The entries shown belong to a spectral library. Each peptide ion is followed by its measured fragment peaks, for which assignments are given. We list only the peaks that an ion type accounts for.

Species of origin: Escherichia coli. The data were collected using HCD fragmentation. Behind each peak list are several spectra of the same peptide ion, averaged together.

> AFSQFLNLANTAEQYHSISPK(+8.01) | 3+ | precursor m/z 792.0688
```text
	101.071;0.10 "imm Q"
	102.055;0.04 "imm E"
	110.071;0.12 "imm H"
	120.081;1.00 "imm F"
	136.075;0.06 "imm Y"
	137.116;0.08 "y1-H2O"
	155.127;0.08 "y1"
	185.128;0.04 "int. LA"
	186.087;0.03 "int. AN"
	191.117;0.42 "a2"
	219.112;0.21 "b2"
	225.098;0.04 "int. HS"
	252.179;0.21 "y2"
	261.159;0.07 "y5-H2O++"
	288.134;0.03 "b3-H2O"
	301.129;0.03 "int. YH"
	339.211;0.15 "y3"
	341.217;0.04 "int. LNL"
	375.202;0.07 "int. FLN"
	425.213;0.03 "int. HSIS"
	539.326;0.10 "y5"
	676.385;0.11 "y6"
	839.448;0.07 "y7"
	967.505;0.04 "y8"
	1096.550;0.05 "y9"
	1167.586;0.05 "y10"
```
Confidence: 0.99

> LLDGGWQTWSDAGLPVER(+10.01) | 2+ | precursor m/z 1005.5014
```text
	101.071;0.27 "imm Q"
	102.055;0.13 "imm E"
	129.066;0.12 "int. AG"
	159.091;1.00 "imm W"
	169.133;0.25 "int. PV-CO"
	171.112;0.10 "int. GL"
	183.149;0.15 "int. LP-CO"
	185.127;0.80 "y1"
	187.071;0.09 "int. DA"
	197.128;0.25 "int. PV"
	199.180;0.39 "a2"
	211.143;0.11 "int. LP"
	212.102;0.19 "int. QT-H2O"
	227.175;0.15 "b2"
	230.076;0.19 "int. DGG"
	230.113;0.10 "int. QT"
	242.149;0.12 "int. AGL"
	244.092;0.14 "int. DAG"
	244.107;0.12 "int. GW"
	301.129;0.13 "int. GGW"
	314.169;0.12 "y2"
	315.144;0.10 "int. WQ"
	326.170;0.16 "int. PVE"
	343.160;0.16 "int. LDGG"
	416.155;0.17 "int. DGGW"
	510.290;1.00 "y4"
	623.374;0.09 "y5"
	680.395;0.27 "y6"
	751.432;0.96 "y7"
	866.460;0.19 "y8"
	953.490;0.45 "y9"
	1139.569;0.35 "y10"
	1240.617;0.35 "y11"
	1351.653;0.11 "y12-NH3"
	1368.674;0.11 "y12"
```
Confidence: 0.99